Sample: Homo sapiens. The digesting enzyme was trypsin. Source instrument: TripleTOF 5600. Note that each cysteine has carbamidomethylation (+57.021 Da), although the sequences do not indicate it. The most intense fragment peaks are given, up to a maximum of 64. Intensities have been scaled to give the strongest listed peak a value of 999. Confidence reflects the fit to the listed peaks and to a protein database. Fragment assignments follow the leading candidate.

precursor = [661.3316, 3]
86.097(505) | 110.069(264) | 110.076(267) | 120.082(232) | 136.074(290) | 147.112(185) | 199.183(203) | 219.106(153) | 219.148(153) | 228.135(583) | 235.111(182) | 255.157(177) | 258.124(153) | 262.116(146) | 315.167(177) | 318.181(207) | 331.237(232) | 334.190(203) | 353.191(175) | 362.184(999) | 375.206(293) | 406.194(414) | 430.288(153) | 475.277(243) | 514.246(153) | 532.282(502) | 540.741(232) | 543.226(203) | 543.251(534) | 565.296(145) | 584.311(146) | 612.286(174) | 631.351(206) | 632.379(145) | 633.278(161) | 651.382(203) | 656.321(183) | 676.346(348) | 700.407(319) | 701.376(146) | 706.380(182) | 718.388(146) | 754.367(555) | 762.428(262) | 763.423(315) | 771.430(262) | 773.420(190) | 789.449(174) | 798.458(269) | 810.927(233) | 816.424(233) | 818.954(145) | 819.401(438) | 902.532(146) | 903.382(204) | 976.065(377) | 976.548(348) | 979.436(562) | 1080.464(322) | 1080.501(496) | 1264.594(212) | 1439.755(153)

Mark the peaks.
{"86.097": "imm(L/I)", "110.069": "imm(H)", "136.074": "imm(Y)", "315.167": "internal-GVSA", "334.190": "a(3)", "362.184": "b(3)", "406.194": "y(3)", "532.282": "b(5)", "540.741": "y(8)^2", "543.251": "y(4)", "631.351": "b(6)", "656.321": "y(5)", "718.388": "b(7)", "754.367": "y(13)^2", "771.430": "b(8)-H2O", "819.401": "y(6)", "979.436": "y(7)", "1080.464": "y(8)", "1264.594": "y(10)", "1439.755": "b(13)"}

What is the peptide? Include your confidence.
(pyro)-QLHLGVSAITCYLHACR (99%)

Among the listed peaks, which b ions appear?
b3, b5, b6, b7 and b13.

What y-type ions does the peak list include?
y3, y4, y5, y6, y7, y8, y10 and y13.

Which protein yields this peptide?
Transformation/transcription domain-associated protein (TRRAP, Q9Y4A5), residues 3172 to 3188.

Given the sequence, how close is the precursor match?
That is an error of +3.4 ppm, since the calculated m/z is 661.3294.